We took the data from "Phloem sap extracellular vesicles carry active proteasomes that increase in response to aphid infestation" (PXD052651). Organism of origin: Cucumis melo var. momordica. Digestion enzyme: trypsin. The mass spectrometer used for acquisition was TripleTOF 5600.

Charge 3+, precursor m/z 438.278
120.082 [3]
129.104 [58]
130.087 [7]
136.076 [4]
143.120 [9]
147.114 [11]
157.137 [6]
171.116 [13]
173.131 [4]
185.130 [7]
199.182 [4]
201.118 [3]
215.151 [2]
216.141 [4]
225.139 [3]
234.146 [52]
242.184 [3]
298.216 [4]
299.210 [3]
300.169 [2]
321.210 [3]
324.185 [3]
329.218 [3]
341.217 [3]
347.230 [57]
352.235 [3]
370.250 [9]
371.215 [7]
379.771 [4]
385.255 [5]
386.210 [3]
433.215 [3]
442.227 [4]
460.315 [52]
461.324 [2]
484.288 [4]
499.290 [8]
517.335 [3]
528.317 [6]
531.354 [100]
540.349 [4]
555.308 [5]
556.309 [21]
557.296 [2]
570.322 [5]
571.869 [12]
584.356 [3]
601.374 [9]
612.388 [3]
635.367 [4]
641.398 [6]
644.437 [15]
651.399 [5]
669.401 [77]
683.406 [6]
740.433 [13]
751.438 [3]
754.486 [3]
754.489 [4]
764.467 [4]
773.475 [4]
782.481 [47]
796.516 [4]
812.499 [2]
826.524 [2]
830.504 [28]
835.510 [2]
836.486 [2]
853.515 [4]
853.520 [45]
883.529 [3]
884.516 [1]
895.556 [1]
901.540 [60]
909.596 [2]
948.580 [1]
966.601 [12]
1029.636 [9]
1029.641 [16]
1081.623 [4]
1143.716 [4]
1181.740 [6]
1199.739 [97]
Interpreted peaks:
- 147.114: y1
- 234.146: y2
- 347.230: y3
- 460.315: y4
- 531.354: y5
- 644.437: y6
- 773.475: y7
- 830.504: y8
- 901.540: y9
- 1029.636: y10
- 571.869: y11^2
- 1199.739: y12
- 171.116: b2
- 540.349: b6
- 669.401: b7
- 782.481: b8
- 853.515: b9
- 966.601: b10
- 129.104: y1-H2O
- 130.087: y1-NH3
- 329.218: y3-H2O
- 812.499: y8-H2O
- 883.529: y9-H2O
- 884.516: y9-NH3
- 1181.740: y12-H2O
- 764.467: b8-H2O
- 835.510: b9-H2O
- 836.486: b9-NH3
- 948.580: b10-H2O
- 143.120: a2
- 641.398: a7
- 754.486: a8
- 185.130: internal-LA
- 298.216: internal-LAI
- 299.210: internal-GLK
- 370.250: internal-GLKA
Candidate: LGLKAGELAIISK [0.99]
Modified residues: none
Matched intensity: 75%